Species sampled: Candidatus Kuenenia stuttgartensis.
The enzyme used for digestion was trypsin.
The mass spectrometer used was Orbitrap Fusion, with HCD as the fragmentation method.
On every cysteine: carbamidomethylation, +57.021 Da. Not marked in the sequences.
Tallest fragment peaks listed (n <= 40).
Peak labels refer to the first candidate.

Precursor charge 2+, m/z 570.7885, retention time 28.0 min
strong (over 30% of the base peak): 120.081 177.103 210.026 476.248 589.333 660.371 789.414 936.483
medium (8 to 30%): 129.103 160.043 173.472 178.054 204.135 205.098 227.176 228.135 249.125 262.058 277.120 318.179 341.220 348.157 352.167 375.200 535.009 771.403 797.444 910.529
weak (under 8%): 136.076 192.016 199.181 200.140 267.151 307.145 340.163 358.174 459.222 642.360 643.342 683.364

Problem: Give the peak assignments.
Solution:
| m/z | ion |
|---|---|
| 204.14 | y2 +GK |
| 318.18 | y3 +N |
| 375.20 | y4 +G |
| 476.25 | y5 +T |
| 589.33 | y6 +L |
| 660.37 | y7 +A |
| 789.41 | y8 +E |
| 936.48 | y9 +F |
| 205.10 | b2 +GF |
| 352.17 | b3 +F |
| 129.10 | y1-H2O |
| 358.17 | y4-NH3 |
| 459.22 | y5-NH3 |
| 642.36 | y7-H2O |
| 643.34 | y7-NH3 |
| 771.40 | y8-H2O |
| 177.10 | a2 |
| 249.13 | internal FE-CO |
| 277.12 | internal FE |
| 348.16 | internal FEA |
| 120.08 | imm F |

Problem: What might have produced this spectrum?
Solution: GFFEALTGNGK, probability 99%

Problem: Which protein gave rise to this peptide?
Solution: 3-keto-alpha-glucoside-1,2-lyase/3-keto-2-hydroxy-glucal hydratase domain-containing protein (kuste3741, Q1Q3B7, Kuenenia stuttgartiensis), residues 57 to 67 (other genes whose proteins hold it: 1).